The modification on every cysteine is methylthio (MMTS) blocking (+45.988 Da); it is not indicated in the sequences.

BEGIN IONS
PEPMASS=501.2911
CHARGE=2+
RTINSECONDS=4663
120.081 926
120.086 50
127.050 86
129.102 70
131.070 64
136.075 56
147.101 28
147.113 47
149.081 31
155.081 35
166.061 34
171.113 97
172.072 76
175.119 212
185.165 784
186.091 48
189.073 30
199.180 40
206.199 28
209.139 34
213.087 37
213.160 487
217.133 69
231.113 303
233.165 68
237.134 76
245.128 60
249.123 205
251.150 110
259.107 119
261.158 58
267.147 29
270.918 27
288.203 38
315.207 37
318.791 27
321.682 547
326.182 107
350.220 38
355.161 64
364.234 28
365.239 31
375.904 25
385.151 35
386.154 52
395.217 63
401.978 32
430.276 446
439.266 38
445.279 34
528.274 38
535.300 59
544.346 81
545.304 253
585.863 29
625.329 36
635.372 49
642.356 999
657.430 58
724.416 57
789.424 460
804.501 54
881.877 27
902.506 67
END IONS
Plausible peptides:
- VLFPDAAIR, probability 99%
Molecular formula: C47H76N12O12; Precursor error: -2.9 ppm; Source protein: phosphoribosylformylglycinamidine synthase (AXG93_2015s1190, A0A176W4C9); Species: Marchantia polymorpha
Matched peaks: {"120.081": "immonium F", "175.119": "y1", "185.165": "a2", "213.087": "internal PD", "213.160": "b2", "217.133": "internal FP-CO", "233.165": "internal LF-CO", "245.128": "internal FP", "261.158": "internal LF", "288.203": "y2", "321.682": "y6 2+", "355.161": "internal PDAA", "395.217": "y7 2+", "430.276": "y4", "439.266": "b4-H2O", "528.274": "y5-NH3", "545.304": "y5", "625.329": "b6-H2O", "642.356": "y6", "789.424": "y7", "902.506": "y8"}

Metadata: The sample is from Marchantia polymorpha. The peptides result from digestion with trypsin. Instrument: Orbitrap Exploris 480, HCD.